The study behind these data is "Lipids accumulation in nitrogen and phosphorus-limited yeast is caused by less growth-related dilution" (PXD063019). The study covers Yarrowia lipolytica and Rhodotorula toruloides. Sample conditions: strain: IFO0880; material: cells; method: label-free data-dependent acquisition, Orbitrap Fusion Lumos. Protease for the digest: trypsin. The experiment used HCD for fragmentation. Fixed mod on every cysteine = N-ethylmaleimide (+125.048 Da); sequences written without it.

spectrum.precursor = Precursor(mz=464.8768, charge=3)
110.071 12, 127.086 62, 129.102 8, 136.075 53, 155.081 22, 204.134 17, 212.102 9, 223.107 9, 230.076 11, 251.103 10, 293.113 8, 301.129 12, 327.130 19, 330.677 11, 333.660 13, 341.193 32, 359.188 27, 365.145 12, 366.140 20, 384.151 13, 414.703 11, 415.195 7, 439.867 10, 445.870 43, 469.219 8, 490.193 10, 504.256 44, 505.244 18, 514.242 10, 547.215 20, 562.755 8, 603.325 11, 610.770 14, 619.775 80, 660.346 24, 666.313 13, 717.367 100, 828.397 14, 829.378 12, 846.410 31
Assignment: GPGGDYEGGVYHGK
ID confidence: 0.99
Also possible: none close
PTMs: none; Formula: C61H85N17O21; Share of listed intensity explained: 90%; Bonds covered: 12 of 13; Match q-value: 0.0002; Precursor neutral mass: 1391.609 Da
Interpreted peaks:
110.071 12 immonium H, 127.086 62 a2, 129.102 8 y1-18, 136.075 53 immonium Y, 155.081 22 b2, 204.134 17 y2, 212.102 9 b3, 223.107 9 n/a, 230.076 11 internal GGD, 251.103 10 n/a, 293.113 8 internal YE, 301.129 12 internal YH, 327.130 19 internal PGGD, 330.677 11 y6(2+), 333.660 13 n/a, 341.193 32 y3, 359.188 27 y7(2+), 365.145 12 n/a, 366.140 20 b5-18, 384.151 13 b5, 414.703 11 y8-18(2+), 415.195 7 y8-17(2+), 439.867 10 n/a, 445.870 43 y13(3+), 469.219 8 n/a, 490.193 10 internal PGGDY, 504.256 44 y4, 505.244 18 y9(2+), 514.242 10 n/a, 547.215 20 b6, 562.755 8 y10(2+), 603.325 11 y5, 610.770 14 y12-18(2+), 619.775 80 y12(2+), 660.346 24 y6, 666.313 13 n/a, 717.367 100 y7, 828.397 14 y8-18, 829.378 12 y8-17, 846.410 31 y8